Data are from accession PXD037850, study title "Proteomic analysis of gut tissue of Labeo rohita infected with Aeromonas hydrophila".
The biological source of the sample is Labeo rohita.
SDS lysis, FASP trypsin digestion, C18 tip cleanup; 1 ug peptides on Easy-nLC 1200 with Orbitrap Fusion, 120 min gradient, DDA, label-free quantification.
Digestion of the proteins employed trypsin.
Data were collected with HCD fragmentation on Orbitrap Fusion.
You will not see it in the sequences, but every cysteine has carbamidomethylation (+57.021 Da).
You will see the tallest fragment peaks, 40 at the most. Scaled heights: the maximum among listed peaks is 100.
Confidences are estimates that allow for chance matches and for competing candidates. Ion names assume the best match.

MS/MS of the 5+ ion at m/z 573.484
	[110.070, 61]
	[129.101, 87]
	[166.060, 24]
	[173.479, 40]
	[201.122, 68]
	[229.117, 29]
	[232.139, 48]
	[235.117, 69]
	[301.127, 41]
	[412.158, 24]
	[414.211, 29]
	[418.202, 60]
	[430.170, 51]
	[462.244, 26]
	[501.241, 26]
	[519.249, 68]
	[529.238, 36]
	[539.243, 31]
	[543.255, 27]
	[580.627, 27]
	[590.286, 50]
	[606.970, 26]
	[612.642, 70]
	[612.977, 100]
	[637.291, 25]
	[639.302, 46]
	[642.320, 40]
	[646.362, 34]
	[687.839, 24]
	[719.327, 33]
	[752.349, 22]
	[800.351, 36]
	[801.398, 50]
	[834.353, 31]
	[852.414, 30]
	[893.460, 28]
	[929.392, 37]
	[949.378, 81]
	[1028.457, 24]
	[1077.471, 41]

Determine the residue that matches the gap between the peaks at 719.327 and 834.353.
The separation is 115.026, consistent with aspartate (D) at residue mass 115.027.

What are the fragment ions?
110.070 is Imm-H, 201.122 is a2, 229.117 is b2, 232.139 is y2, 235.117 is int. PH, 301.127 is int. YH, 412.158 is int. EYH-H2O, 414.211 is int. YHI, 418.202 is y4, 430.170 is int. EYH, 462.244 is int. PHNL, 501.241 is y5-H2O, 519.249 is y5, 529.238 is b4, 539.243 is y10++, 543.255 is int. EYHI, 590.286 is y6, 612.642 is y17+++, 612.977 is y17+++ isotope, 642.320 is b5, 646.362 is int. PHNLLA, 687.839 is y13++, 719.327 is y7, 801.398 is y15++, 834.353 is y8, 949.378 is y9, 1028.457 is b9, 1077.471 is y10

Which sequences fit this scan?
VEYHIVDGDPHNLLAIKDDEATGEGR - firm

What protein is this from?
Cadherin-17 (H4Q32_017559, A0ABQ8LZ38), residues 520 to 545; it is shared, with other genes numbering 1.